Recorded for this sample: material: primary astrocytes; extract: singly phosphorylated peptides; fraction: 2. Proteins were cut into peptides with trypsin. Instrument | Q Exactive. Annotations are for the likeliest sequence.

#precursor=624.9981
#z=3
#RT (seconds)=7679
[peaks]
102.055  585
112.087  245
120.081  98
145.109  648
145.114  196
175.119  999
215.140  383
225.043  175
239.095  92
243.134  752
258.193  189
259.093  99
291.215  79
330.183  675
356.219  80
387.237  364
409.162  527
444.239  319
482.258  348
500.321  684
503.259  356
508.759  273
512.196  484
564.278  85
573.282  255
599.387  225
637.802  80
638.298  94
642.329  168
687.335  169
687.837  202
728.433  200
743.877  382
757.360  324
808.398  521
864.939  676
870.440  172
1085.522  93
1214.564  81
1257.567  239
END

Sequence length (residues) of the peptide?
Residues: 14.

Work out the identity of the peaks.
175.119: y1 +R, 503.259: y4 +AQE, 330.183: y5 2+ +R, 444.239: y7 2+ +LD, 508.759: y8 2+ +E, 573.282: y9 2+ +E, 637.802: y10 2+ +E, 687.335: y11 2+ +V, 743.877: y12 2+ +L, 808.398: y13 2+ +Q[Deamidated], 258.193: b1 +[iTRAQ4plex]-I, 387.237: b2 +Q[Deamidated], 500.321: b3 +L, 599.387: b4 +V, 728.433: b5 +E, 642.329: y5-NH3, 757.360: y6-NH3, 870.440: y7-NH3, 564.278: y9-H2O 2+, 1257.567: y10-NH3, 215.140: internal Q[Deamidated]L-CO, 243.134: internal Q[Deamidated]L, 259.093: internal EE, 102.055: immonium E, 112.087: immonium R-NH3, 145.109: intact tag, 638.298: y10 2+ M+1, 687.837: y11 2+ M+1

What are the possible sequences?
[iTRAQ4plex]-IQ[Deamidated]LVEEELDRAQER
Probability correct: 99%

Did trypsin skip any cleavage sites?
Number missed: 1, directly after R10.

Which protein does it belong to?
Tropomyosin beta chain (Tpm2, P58774), residues 92 to 105 (shared; other genes: 3).

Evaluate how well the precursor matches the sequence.
Expected m/z 624.9976; deviation +0.8 ppm.

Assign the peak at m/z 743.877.
m/z 743.877 is due to y12 2+, that is, the last 12 residues (LVEEELDRAQER), charge 2+.